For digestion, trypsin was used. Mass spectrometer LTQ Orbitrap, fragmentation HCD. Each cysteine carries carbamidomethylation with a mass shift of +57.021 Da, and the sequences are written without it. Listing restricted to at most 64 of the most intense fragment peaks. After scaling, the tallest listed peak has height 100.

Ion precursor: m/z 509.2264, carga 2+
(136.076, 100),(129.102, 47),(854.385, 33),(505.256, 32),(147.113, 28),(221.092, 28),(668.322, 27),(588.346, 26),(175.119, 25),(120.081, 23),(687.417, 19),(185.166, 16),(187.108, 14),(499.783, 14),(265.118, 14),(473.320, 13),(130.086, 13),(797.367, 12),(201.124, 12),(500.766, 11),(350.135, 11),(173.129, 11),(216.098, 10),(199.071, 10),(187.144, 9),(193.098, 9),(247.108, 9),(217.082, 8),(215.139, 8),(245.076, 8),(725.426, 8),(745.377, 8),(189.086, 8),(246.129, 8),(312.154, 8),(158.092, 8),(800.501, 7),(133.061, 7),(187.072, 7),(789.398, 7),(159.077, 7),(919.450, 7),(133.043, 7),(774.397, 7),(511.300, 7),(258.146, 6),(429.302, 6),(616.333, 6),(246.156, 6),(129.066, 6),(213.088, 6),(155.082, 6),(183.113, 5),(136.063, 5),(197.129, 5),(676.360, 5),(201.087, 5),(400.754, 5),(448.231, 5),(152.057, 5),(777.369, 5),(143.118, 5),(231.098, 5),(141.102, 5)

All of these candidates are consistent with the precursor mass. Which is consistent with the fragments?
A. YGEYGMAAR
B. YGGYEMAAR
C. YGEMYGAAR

YGEYGMAAR, listed as A. Matches among the b and y ions: 9 for A, 6 for B and 7 for C.

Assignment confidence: almost certain, 99%
What each peak is:
175.119: y1
246.156: y2
448.231: y4
505.256: y5
668.322: y6
797.367: y7
854.385: y8
221.092: b2
350.135: b3
158.092: y1-NH3
193.098: a2
136.076: immonium Y